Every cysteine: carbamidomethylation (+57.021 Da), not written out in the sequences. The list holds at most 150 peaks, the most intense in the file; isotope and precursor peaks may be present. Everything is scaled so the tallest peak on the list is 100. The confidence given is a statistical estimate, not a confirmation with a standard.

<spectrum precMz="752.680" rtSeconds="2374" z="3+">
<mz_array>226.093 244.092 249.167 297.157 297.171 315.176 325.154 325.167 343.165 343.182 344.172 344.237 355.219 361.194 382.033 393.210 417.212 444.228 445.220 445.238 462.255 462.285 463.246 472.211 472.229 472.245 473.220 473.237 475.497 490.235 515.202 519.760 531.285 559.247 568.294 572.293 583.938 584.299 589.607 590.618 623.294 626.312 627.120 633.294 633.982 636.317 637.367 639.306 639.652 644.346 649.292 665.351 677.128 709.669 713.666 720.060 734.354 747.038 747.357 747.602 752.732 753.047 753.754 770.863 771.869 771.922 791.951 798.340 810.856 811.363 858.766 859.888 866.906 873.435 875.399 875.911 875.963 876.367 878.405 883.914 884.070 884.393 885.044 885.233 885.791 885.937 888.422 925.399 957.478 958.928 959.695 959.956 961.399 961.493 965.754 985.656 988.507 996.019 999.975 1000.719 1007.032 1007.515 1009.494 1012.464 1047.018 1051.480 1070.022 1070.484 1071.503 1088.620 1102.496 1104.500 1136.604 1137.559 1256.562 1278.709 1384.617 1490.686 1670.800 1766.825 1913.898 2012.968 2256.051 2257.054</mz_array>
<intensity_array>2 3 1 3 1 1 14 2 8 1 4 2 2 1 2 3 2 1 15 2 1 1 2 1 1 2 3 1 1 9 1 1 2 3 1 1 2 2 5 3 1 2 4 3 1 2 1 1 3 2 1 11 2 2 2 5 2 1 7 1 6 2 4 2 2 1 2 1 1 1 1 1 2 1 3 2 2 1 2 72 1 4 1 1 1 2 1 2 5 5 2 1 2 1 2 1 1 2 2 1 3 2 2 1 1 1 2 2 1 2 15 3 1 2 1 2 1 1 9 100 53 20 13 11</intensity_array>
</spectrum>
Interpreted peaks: y8 1102.496, y11 1384.617, y12 2+ 770.863, y14 1766.825, y14 2+ 883.914, y15 1913.898, y16 2012.968, y17 3+ 709.669, b2 244.092, b3 343.165, b4 490.235, b11 2+ 626.312, y14-NH3 2+ 875.399, b3-H2O 325.154, b4-H2O 472.229, b9-NH3 1009.494, b10-NH3 1137.559, a3 315.176, p 2256.051, internal NVF 361.194, b3 isotope 344.172, p isotope 2257.054
Suggested sequence: ENVFPERPGQPECQFYMK
Match confidence: 0.90
Chemical formula: C100H146N26O30S2
Share of listed intensity explained: 62%
Cleavages seen: 8 of 17
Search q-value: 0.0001
Observed mass: 2255.018 Da

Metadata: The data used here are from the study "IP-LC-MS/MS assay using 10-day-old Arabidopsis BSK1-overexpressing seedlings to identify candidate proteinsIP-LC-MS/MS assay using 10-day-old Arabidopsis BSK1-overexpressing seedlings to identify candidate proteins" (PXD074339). The specimen is from Arabidopsis thaliana. Recorded for this sample: material: seedlings; time: 10 days; extract: anti-GFP immunoprecipitation. Proteolytic enzyme: trypsin. The instrument in this experiment was timsTOF Pro; ions were fragmented by CID.